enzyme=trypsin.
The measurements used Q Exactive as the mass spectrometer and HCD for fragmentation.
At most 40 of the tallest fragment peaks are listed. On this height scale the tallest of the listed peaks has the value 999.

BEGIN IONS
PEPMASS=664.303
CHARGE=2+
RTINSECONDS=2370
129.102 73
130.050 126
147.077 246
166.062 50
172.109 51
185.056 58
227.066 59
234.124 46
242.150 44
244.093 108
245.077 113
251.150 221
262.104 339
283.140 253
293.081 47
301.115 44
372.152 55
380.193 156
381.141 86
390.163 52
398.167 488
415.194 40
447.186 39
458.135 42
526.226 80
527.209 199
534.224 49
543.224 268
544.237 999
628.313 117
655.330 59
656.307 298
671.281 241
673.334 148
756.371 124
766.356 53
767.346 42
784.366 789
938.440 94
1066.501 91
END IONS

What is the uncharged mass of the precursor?
Applying (m/z − 1.00728) × 2 yields 1326.591 Da.

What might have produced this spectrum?
#1 IHEM(diox)LQPGQDQ (0.90)

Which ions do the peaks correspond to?
147.077 y1
262.104 y2
390.163 y3
447.186 y4
544.237 y5
251.150 b2
380.193 b3
543.224 b4
656.307 b5
784.366 b6
938.440 b8
1066.501 b9
130.050 y1-NH3
244.093 y2-H2O
245.077 y2-NH3
372.152 y3-H2O
526.226 y5-H2O
527.209 y5-NH3
766.356 b6-H2O
767.346 b6-NH3
628.313 a5
756.371 a6
242.150 internal LQ
283.140 internal QPG
293.081 internal EM(diox)
301.115 internal GQD
398.167 internal PGQD
534.224 internal EM(diox)LQ